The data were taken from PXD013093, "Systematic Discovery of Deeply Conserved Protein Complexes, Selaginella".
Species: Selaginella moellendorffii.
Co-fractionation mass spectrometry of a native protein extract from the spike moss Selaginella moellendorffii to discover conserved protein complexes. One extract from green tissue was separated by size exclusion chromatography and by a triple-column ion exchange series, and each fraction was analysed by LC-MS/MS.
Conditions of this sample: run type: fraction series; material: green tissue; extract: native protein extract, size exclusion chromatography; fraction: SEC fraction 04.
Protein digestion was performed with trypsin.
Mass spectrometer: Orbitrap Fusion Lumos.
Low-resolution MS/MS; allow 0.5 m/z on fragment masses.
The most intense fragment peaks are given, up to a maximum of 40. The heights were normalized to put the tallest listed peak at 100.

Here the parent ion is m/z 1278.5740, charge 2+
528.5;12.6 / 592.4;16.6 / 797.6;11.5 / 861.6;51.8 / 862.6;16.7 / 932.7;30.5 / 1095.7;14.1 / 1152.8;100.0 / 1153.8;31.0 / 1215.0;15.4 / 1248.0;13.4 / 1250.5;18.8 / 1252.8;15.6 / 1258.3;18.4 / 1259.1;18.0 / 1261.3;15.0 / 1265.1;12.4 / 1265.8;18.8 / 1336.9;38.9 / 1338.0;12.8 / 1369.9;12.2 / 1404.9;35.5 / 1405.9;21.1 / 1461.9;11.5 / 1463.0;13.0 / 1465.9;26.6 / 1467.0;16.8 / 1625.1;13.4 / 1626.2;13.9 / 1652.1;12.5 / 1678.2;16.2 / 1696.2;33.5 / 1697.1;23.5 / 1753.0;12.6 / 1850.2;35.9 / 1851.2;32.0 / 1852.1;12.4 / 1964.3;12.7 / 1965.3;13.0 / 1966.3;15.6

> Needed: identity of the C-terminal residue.
Lysine (K)

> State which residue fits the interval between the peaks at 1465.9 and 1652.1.
The peaks are 186.2 apart, matching tryptophan (W) with residue mass 186.1.

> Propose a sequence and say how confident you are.
  VDASGYNPTWEAIGYAGPDPNSM[+15.9949]K, probability 99%

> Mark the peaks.
592.4 is y(5) | 861.6 is y(8) | 932.7 is y(9) | 1095.7 is y(10) | 1152.8 is y(11) | 1265.8 is y(12) | 1336.9 is y(13) | 1465.9 is y(14) | 1652.1 is y(15) | 1850.2 is y(17) | 1964.3 is y(18) | 1404.9 is b(13) | 1461.9 is b(14) | 1625.1 is b(15) | 1696.2 is b(16) | 1753.0 is y(16) or b(17) | 862.6 is y(8) 13C | 1153.8 is y(11) 13C | 1338.0 is y(13) 13C | 1405.9 is b(13) 13C | 1463.0 is b(14) 13C | 1467.0 is y(14) 13C | 1626.2 is b(15) 13C | 1697.1 is b(16) 13C | 1851.2 is y(17) 13C | 1965.3 is y(18) 13C

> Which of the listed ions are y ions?
y5, y8, y9, y10, y11, y12, y13, y14, y15, y17 and y18.

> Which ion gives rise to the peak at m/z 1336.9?
The signal at m/z 1336.9 corresponds to y(13), namely the last 13 residues (AIGYAGPDPNSMK), charge 1+.

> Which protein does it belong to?
long-chain-alcohol oxidase (SELMODRAFT_116855, D8SH84), residues 61 to 84; number of other genes with the same peptide: 1.

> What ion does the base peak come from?
Peak at m/z 1152.8, assigned y(11): the last 11 residues (GYAGPDPNSMK), charge 1+.